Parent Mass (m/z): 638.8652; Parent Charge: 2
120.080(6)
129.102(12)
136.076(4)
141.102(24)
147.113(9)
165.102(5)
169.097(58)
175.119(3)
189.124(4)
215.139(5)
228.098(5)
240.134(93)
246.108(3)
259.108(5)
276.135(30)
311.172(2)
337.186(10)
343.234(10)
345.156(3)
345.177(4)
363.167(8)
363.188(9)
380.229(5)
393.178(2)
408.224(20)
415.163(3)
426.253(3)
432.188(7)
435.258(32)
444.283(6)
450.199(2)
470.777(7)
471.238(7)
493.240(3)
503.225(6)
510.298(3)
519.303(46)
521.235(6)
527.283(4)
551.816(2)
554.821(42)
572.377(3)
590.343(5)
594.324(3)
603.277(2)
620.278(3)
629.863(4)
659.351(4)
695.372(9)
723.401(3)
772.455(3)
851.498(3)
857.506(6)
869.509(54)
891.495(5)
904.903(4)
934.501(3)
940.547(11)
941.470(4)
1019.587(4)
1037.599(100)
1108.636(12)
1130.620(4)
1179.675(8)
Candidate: PAAPAPAEKTPVK (99%)
Calculated monoisotopic mass: 1275.7187 Da | Matched intensity: 78% | Source protein: Histone H1.4 (H1-4, P10412) | Protein positions: 9-21 | Protein's organism: Homo sapiens | Neutral mass: 1275.716 Da | Residues whose order the peaks leave open: A7-E8, P11-V12
Annotation: 129.10 (y1-H2O); 141.10 (a2); 147.11 (y1); 169.10 (b2); 240.13 (b3); 311.17 (int. AAPA); 337.19 (b4); 343.23 (y3); 380.23 (a5); 408.22 (b5); 426.25 (y8-H2O(2+)); 435.26 (y8(2+)); 444.28 (y4); 470.78 (y9(2+)); 510.30 (y10-H2O(2+)); 519.30 (y10(2+)); 527.28 (int. PAEKT); 554.82 (y11(2+)); 572.38 (y5); 590.34 (y12(2+)); 594.32 (int. PAPAEK); 629.86 (p-H2O(2+)); 772.46 (y7); 851.50 (y8-H2O); 869.51 (y8); 934.50 (b10); 940.55 (y9); 1019.59 (y10-H2O); 1037.60 (y10); 1108.64 (y11); 1130.62 (b12); 1179.68 (y12)

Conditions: The sample originates from Homo sapiens. Sample details: clinical group: histologically normal; time: fetal; material: liver; extract: basic reversed-phase peptide fractionation; method: basic reversed-phase fractionation, LTQ Orbitrap Elite; fraction: 10. Fragmentation type: HCD.